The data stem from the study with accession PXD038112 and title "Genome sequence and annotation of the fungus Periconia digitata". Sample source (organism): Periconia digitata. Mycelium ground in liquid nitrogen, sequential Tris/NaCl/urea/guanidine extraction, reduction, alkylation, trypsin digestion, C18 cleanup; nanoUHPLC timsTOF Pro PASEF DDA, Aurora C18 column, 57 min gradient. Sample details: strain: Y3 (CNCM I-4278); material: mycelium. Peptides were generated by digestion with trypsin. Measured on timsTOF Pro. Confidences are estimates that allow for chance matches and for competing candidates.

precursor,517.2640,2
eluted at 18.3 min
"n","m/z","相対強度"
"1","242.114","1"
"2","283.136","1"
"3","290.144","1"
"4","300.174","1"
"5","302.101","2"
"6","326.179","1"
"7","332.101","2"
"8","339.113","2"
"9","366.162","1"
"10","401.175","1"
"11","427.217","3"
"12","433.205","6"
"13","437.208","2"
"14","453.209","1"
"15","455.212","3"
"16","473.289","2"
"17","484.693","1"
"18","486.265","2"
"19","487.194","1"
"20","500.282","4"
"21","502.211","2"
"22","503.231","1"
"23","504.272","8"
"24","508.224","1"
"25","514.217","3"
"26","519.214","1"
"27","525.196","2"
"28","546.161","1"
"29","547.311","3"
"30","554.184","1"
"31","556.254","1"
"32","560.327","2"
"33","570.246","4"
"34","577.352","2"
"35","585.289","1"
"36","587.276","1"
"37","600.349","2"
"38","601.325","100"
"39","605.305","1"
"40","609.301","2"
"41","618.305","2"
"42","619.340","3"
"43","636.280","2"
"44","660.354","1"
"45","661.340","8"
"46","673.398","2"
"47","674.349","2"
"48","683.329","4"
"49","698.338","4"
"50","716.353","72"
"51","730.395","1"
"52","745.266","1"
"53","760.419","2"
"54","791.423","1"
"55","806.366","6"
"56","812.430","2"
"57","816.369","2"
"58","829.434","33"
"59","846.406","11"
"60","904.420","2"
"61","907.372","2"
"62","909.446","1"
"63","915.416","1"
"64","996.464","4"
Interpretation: GFIDPGSAAAK (confidence 0.99)
Elemental formula: C46H72N12O15; Calculated monoisotopic mass: 1032.5240 Da; Precursor error: -10.2 ppm; Bonds covered: 5 of 10; Protein match: RNA binding protein Jsn1 (PDIGIT_LOCUS7553, A0A9W4XVG3)
Identified fragments:
| m/z | ion |
|---|---|
| 601.33 | y7 |
| 716.35 | y8 |
| 829.43 | y9 |
| 504.27 | y6 |
| 433.21 | b4 |
| 698.34 | y8-18 |
| 486.27 | y6-18 |
| 587.28 | b6 |